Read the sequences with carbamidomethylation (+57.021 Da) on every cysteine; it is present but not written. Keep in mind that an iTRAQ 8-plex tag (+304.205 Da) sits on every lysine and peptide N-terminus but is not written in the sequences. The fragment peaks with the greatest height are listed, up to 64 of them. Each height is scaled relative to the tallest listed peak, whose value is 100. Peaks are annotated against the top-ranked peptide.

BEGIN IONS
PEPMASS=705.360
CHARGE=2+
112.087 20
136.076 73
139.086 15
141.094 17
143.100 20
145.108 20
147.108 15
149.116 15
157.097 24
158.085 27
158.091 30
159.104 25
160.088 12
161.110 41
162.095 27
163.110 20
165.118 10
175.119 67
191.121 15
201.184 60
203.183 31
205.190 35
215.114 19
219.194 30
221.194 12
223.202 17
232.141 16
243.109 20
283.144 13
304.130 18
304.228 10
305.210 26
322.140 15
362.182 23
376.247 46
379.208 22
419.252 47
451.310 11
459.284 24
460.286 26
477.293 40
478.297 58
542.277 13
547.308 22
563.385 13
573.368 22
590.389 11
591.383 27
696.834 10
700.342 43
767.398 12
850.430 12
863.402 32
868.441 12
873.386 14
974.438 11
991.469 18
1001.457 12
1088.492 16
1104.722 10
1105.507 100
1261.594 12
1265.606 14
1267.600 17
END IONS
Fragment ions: 175.119 (y1 +R) | 232.141 (y2 +G) | 379.208 (y3 +F) | 542.277 (y4 +Y) | 700.342 (y6 +GT) | 863.402 (y7 +Y) | 991.469 (y8 +Q) | 419.252 (b1 +N) | 547.308 (b2 +Q) | 767.398 (b4 +YG) | 868.441 (b5 +T) | 158.091 (y1-NH3) | 215.114 (y2-NH3) | 362.182 (y3-NH3) | 974.438 (y8-NH3) | 850.430 (b5-H2O) | 696.834 (parent-NH3(2+)) | 304.130 (int(YGT-H2O)) | 322.140 (int(YGT)) | 112.087 (immonium R-NH3) | 136.076 (immonium Y) | 305.210 (whole tag)
Possible sequences:
1) NQYGTYFGR (prob. 99%)
Formula: C57[13C]7H92N17[15N]O18; Monoisotopic mass: 1408.7042 Da; Intensity explained: 36%; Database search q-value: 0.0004; Measured neutral mass: 1408.705 Da

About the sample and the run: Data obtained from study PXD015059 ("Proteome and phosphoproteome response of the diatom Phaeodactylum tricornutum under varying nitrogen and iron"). Sample: Phaeodactylum tricornutum. Recorded for this sample: material: cells. The proteins underwent trypsin digestion. The experiment used LTQ Orbitrap Velos as its mass spectrometer.